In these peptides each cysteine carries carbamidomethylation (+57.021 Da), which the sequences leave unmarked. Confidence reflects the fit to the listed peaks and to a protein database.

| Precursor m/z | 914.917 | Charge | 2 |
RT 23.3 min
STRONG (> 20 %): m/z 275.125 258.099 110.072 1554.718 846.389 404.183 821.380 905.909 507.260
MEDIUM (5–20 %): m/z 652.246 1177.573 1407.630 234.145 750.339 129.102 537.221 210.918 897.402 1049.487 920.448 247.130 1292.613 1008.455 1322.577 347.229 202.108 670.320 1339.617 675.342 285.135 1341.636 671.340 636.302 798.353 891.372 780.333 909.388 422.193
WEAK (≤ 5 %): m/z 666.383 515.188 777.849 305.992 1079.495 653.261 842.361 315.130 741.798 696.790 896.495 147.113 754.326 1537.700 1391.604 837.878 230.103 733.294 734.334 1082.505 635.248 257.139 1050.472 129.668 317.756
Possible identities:
1. HHFDDKEVANECLSK (confidence 99%)
Calculated mass: 1827.8210 Da; Intensity explained: 75%; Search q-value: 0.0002; Protein match: UDP-N-acetylmuramoyl-L-alanyl-D-glutamate--2,6-diaminopimelate ligase (murE, Q182Z8); Residues: 469-483; Neutral mass: 1827.819 Da
Fragment matches:
110.072	immonium H
129.102	y1-H2O
147.113	y1
234.145	y2
247.130	a2
257.139	internal-HF-CO
275.125	b2
285.135	internal-HF
315.130	internal-ANE
347.229	y3
404.183	b3-H2O
422.193	b3
507.260	y4
515.188	internal-HFDD
537.221	b4
636.302	y5
652.246	b5
733.294	b12-NH3(2+)
741.798	b12(2+)
750.339	y6
777.849	y13(2+)
780.333	b6
798.353	b13(2+)
821.380	y7
837.878	y14-NH3(2+)
846.389	y14(2+)
891.372	b7-H2O
905.909	prec-H2O(2+)
909.388	b7
920.448	y8
1008.455	b8
1049.487	y9
1079.495	b9
1177.573	y10
1292.613	y11
1322.577	b11
1407.630	y12
1537.700	y13-NH3
1554.718	y13

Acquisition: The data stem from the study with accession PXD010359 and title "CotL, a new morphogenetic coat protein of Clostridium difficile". Biological source: Clostridioides difficile 630. The sample: strain: 630; material: spores; extract: total spore proteins, urea 8 M. Proteolysis was carried out with trypsin. Setup: Q Exactive HF, HCD.